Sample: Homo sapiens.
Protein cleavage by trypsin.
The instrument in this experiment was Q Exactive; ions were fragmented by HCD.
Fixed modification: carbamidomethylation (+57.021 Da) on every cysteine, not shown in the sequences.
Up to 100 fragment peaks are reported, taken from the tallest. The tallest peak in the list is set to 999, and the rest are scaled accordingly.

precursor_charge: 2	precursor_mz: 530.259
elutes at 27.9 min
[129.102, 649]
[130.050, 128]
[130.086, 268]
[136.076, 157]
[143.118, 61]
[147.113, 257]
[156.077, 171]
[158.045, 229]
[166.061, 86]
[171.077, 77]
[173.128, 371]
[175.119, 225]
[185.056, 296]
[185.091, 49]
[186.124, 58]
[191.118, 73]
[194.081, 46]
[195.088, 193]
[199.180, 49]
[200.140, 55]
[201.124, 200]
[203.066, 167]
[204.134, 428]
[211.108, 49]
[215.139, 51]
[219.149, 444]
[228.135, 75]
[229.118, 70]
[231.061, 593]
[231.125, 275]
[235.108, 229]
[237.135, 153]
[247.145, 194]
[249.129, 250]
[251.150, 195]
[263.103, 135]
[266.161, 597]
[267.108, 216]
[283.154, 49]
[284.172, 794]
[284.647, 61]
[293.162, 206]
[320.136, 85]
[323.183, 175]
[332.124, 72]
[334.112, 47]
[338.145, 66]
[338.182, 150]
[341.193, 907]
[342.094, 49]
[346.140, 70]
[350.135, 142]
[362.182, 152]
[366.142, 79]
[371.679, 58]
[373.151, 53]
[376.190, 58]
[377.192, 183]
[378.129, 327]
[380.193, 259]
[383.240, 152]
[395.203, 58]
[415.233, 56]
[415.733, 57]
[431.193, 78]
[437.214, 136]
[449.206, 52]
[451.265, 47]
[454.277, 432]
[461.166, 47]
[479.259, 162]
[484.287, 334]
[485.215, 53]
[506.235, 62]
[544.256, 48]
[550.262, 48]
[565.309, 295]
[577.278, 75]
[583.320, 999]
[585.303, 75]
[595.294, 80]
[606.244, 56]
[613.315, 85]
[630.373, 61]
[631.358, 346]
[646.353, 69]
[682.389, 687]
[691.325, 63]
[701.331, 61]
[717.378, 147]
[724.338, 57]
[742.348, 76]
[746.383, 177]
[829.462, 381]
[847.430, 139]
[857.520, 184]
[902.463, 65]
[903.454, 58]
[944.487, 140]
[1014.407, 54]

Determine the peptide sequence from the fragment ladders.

Precursor (2+) at m/z 530.259: neutral mass 1058.503 Da.

y ladder as read from the C-terminus, with water plus a proton (19.018) as the base:
y1 147.113: +128.095 = K
y2 204.134: +57.021 = G
y3 341.193: +137.059 = H
y4 454.277: +113.084 = L/I
y5 583.320: +129.043 = E
y6 682.389: +99.069 = V
y7 829.462: +147.073 = F
y8 944.487: +115.025 = D
Subtracting the last y ion from MH+: 115.02 = D

Stepping through the b ions from the N-terminus, beginning from a proton (1.007):
b2 231.061: +230.054 = tentatively D + D
b3 378.129: +147.068 = F
b5 606.244: +228.115 = maybe D + L/I, or E + V; order not shown

The spectrum matches DDFVEIHGK, whose calculated mass is 1058.503 Da. The masses do not tell L from I, so that choice is not read from the ladders.

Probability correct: 99%
Assignments: 147.113 -> y1+, 204.134 -> y2+, 341.193 -> y3+, 454.277 -> y4+, 583.320 -> y5+, 682.389 -> y6+, 829.462 -> y7+, 415.233 -> y7++, 944.487 -> y8+, 231.061 -> b2+, 378.129 -> b3+, 606.244 -> b5+, 129.102 -> y1-H2O+, 130.086 -> y1-NH3+, 186.124 -> y2-H2O+, 323.183 -> y3-H2O+, 565.309 -> y5-H2O+, 283.154 -> y5-H2O++, 203.066 -> a2+, 350.135 -> a3+, 362.182 -> internal EIH-H2O, 380.193 -> internal EIH, 437.214 -> internal EIHG, 479.259 -> internal VEIH, 415.733 -> y7++ M+1